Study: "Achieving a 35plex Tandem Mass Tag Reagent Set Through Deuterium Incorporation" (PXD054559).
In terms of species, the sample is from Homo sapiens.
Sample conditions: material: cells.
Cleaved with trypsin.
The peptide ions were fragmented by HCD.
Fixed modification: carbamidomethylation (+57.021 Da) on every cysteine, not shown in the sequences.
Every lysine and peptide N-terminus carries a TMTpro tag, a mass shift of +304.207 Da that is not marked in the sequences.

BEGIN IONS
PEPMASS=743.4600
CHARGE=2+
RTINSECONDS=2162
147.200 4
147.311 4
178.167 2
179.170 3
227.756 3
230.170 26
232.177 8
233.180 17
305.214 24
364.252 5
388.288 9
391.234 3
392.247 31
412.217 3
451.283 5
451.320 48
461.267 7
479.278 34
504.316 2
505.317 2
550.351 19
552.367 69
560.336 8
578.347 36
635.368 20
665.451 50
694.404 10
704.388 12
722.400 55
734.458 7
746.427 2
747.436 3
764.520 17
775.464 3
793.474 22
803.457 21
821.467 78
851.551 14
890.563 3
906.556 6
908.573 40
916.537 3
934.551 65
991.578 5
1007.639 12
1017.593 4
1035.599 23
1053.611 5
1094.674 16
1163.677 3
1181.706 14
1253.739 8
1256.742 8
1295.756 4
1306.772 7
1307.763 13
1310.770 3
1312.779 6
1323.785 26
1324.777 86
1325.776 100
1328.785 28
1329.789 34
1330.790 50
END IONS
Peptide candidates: {"SSVGSVITK": "secure"}
Mass error: -0.3 ppm; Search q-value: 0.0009; Source protein: Tumor protein D52 (TPD52, P55327); Residues: 155-163; Taxon: Homo sapiens; Observed mass: 1484.905 Da; Order not shown by the fragments: none
Peak annotations:
y1 451.320
y2 552.367
y3 665.451
y4 764.520
y5 851.551
y6 908.573
y7 1007.639
y8 1094.674
b1 392.247
b2 479.278
b3 578.347
b4 635.368
b5 722.400
b6 821.467
b7 934.551
b8 1035.599
y6-H2O 890.563
b2-H2O 461.267
b3-H2O 560.336
b5-H2O 704.388
b6-H2O 803.457
b7-H2O 916.537
b8-H2O 1017.593
a1 364.252
a2 451.283
a3 550.351
a5 694.404
a6 793.474
a7 906.556
p-H2O^2 734.458
intact tag 305.214